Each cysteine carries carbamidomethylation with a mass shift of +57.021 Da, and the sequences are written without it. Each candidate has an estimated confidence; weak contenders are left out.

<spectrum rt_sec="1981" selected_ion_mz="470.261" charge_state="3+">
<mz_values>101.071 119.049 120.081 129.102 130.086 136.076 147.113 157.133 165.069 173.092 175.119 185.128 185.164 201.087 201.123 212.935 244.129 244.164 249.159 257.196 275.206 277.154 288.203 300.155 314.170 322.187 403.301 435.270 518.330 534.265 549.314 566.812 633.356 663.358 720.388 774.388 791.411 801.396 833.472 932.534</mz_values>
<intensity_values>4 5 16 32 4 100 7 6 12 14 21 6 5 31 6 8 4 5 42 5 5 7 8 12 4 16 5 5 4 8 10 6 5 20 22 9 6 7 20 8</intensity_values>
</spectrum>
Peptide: YLAEVLSDDKKK (near certain, 99%)
PTMs: none
Elemental formula: C63H105N15O21
Calculated monoisotopic mass: 1407.7609 Da
Explained intensity: 68%
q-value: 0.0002
Protein: 14-3-3 domain-containing protein (DPMN_086258, A0A9D3YH81)
Protein's organism: Dreissena polymorpha
Neutral mass: 1407.761 Da
Peak labels:
m/z 136.076: imm Y
m/z 249.159: a2
m/z 129.102: y1-H2O
m/z 201.087: int. AE
m/z 720.388: y6
m/z 833.472: y7
m/z 173.092: int. AE-CO
m/z 300.155: int. AEV
m/z 932.534: y8
m/z 147.113: y1
m/z 277.154: b2
m/z 185.128: int. LA
m/z 157.133: int. LA-CO
m/z 566.812: y10²⁺
m/z 201.123: int. LS
m/z 403.301: y3
m/z 257.196: y2-H2O
m/z 275.206: y2
m/z 633.356: y5
m/z 518.330: y4
m/z 314.170: int. LAE
m/z 244.129: int. DK
m/z 130.086: y1-NH3
Likely co-fragmented peptide: M(+15.99)QNNFLR (2+, m/z 469.73): y1 175.119, y2 288.203, y3 435.270, y4 549.314, y5 663.358, y6 791.411

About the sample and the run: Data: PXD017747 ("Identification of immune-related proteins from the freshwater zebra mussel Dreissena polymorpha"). The sample was prepared from Dreissena polymorpha. Protein digestion was performed with trypsin. What were the spectra measured on? Q Exactive HF.